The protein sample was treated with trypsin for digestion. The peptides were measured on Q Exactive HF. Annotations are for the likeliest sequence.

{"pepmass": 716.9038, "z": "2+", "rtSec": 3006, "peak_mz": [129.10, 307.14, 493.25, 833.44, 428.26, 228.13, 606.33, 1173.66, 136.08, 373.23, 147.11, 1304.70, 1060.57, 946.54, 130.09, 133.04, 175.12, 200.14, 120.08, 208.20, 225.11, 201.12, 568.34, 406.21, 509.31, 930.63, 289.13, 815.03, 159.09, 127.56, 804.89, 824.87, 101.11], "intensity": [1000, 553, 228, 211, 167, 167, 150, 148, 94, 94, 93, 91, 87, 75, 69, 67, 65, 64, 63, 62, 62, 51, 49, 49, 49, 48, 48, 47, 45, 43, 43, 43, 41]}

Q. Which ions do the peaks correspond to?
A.
  147.11 y1 +K
  307.14 y2 +C[+57.0215]
  406.21 y3 +V
  493.25 y4 +S
  606.33 y5 +L
  833.44 y7 +NI
  946.54 y8 +I
  1060.57 y9 +N
  1173.66 y10 +I
  1304.70 y11 +M
  373.23 b3 +KMI
  129.10 y1-H2O
  130.09 y1-NH3
  289.13 y2-H2O
  101.11 a1
  200.14 int IN-CO
  201.12 int LS
  228.13 int IN
  133.04 Imm-C(cam)

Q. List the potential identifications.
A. KMININILSVC[+57.0215]K
P(correct): 99%
Close rivals: nothing close

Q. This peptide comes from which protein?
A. Very-long-chain 3-oxoacyl-CoA reductase (HSD17B12, Q53GQ0), residues 156 to 167.

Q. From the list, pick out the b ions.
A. b3.

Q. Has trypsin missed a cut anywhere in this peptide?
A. 1 missed, following K1.

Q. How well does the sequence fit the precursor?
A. Computed m/z 716.9044, giving -0.8 ppm error.